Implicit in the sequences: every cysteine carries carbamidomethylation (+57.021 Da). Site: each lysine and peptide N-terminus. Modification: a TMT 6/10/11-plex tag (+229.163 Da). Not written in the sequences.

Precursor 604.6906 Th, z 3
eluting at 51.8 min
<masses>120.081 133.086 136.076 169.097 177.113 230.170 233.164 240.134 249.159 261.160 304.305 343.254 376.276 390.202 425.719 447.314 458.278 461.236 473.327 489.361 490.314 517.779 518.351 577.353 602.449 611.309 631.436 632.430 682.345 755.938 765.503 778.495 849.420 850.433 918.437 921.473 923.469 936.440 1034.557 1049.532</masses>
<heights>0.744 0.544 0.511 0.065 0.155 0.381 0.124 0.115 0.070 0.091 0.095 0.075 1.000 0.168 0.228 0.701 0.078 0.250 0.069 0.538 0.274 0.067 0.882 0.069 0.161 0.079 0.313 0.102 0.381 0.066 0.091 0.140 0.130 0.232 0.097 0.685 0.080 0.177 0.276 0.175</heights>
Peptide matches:
- YSMAPAALFLAAK (99%)
Mods: only the fixed ones | Molecular formula: C80[13C]8H140N16[15N]2O20S | Precursor error: +4.3 ppm | Intensity explained: 63% | From protein: Cyclin-T1 (Ccnt1, A0ABK0LWR1)
Ions assigned: 376.28 y1; 447.31 y2; 518.35 y3; 631.44 y4; 611.31 b3; 682.35 b4; 850.43 b6; 921.47 b7; 1034.56 b8; 169.10 int. AP; 233.16 int. LF-CO; 240.13 int. APA; 261.16 int. LF; 120.08 immonium F; 136.08 immonium Y; 230.17 cleaved tag

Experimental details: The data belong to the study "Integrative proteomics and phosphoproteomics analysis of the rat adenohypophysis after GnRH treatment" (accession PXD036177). The sample derives from Rattus norvegicus. Recorded for this sample: material: adenohypophysis; multiplexed conditions: negative control and GnRH (gonadorelin) treated. The protease here was trypsin. The mass spectrometer used was Q Exactive HF, with HCD as the fragmentation method.